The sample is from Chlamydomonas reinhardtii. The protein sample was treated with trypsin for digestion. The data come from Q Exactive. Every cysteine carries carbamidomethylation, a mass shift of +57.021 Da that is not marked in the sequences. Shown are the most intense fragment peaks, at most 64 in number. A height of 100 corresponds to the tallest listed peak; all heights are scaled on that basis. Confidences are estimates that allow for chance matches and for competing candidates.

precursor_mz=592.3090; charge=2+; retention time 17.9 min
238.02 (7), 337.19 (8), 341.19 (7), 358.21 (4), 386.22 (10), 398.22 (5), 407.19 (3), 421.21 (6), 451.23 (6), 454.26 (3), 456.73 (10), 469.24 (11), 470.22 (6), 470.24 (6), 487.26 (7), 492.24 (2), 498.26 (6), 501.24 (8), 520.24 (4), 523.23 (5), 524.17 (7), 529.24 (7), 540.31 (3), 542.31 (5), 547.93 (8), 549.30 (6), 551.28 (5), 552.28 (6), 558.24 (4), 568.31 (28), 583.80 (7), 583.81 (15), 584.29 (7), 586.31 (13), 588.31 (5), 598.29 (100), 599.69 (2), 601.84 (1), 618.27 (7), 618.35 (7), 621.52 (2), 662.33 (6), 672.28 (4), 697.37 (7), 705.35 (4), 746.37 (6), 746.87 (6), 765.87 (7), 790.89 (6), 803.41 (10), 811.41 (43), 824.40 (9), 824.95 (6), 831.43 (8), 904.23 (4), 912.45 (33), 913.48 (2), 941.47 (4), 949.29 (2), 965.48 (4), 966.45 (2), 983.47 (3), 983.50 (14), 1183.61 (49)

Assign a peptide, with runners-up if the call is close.
SLATNVPDGGPR [99%]

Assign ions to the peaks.
386.22 y4+
501.24 y5+
598.29 y6+
697.37 y7+
811.41 y8+
456.73 y9++
983.50 y10+
492.24 y10++
487.26 b5+
586.31 b6+
912.45 b10+
965.48 y10-H2O+
966.45 y10-NH3+
469.24 b5-H2O+
470.22 b5-NH3+
568.31 b6-H2O+
583.80 prec-NH3++
1183.61 prec+

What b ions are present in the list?
b5, b6 and b10.

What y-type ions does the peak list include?
y4, y5, y6, y7, y8, y9 and y10.

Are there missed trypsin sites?
None present.